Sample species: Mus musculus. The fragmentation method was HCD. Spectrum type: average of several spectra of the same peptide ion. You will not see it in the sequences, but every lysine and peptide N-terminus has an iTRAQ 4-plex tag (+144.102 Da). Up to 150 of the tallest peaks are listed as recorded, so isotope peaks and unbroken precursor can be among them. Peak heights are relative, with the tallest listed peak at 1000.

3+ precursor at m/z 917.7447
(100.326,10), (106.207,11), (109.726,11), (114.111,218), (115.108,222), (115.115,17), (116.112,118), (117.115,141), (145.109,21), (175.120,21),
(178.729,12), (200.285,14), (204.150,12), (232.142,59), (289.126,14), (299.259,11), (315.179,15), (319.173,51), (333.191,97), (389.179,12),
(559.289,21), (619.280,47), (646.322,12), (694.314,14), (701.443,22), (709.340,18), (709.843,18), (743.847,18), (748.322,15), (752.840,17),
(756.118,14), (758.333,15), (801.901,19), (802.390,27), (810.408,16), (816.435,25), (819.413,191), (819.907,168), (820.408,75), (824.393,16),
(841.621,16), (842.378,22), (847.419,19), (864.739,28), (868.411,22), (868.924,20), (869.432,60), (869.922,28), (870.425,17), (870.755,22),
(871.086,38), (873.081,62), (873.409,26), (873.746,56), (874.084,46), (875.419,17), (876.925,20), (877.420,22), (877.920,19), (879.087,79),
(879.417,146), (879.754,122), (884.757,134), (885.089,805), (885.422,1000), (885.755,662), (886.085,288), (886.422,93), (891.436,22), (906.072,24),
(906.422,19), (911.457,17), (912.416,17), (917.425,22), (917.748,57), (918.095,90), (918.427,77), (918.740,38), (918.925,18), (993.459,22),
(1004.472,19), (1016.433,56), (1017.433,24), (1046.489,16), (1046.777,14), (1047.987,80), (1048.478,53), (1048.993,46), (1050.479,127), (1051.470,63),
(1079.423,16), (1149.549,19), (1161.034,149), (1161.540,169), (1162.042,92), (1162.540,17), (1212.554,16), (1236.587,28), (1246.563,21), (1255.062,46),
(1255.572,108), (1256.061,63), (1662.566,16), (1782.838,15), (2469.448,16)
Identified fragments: y1 175.120; y3 319.173; y6 619.280; y8 819.413; y9 906.422; y10 993.459; y11 1050.479; y12 1149.549; y13 1236.587; y16²⁺ 876.925; b1 232.142; b2 333.191; b4 559.289; b5 646.322; b11²⁺ 758.333; y8-NH3 802.390; y15-H2O²⁺ 810.408; y16-NH3²⁺ 868.411; y17-H3PO4²⁺ 911.457; y19-H3PO4²⁺ 1004.472; y20-H3PO4²⁺ 1047.987; y22-H3PO4²⁺ 1161.034; b2-H2O 315.179; b9-H3PO4 1016.433; b11-H3PO4²⁺ 709.340; b12-H3PO4²⁺ 752.840; b13-H2O²⁺ 842.378; b19-H3PO4²⁺ 1046.489; a1 204.150; precursor-H3PO4³⁺ 885.089; precursor³⁺ 917.748; whole tag 145.109; reporter 114.111; reporter 115.108; reporter 115.115; reporter 116.112; reporter 117.115; b11-H3PO4²⁺ 13C 709.843; y8 13C 820.408; y16-NH3²⁺ 13C 868.924; y16²⁺ 13C 877.420; y16²⁺ 13C2 877.920; precursor-H3PO4³⁺ 13C 885.422; precursor-H3PO4³⁺ 13C2 885.755; precursor-H3PO4³⁺ 13C3 886.085; precursor³⁺ 13C 918.095; precursor³⁺ 13C2 918.427; b9-H3PO4 13C 1017.433; y20-H3PO4²⁺ 13C 1048.478; y20-H3PO4²⁺ 13C2 1048.993; y11 13C 1051.470; y22-H3PO4²⁺ 13C 1161.540; y22-H3PO4²⁺ 13C2 1162.042; y22-H3PO4²⁺ 13C3 1162.540
Top hit: STPESGES(+79.97)DKESVGSSSLGNEGSR (firm)
Modified residues: phosphorylation on S8
Molecular formula: C100[13C]6H176N31[15N]2O50P
Intensity explained: 75%
Backbone bonds with an ion: 14 of 23
Protein match: OTU domain-containing protein 7B (Otud7b, B2RUR8)
Species: Mus musculus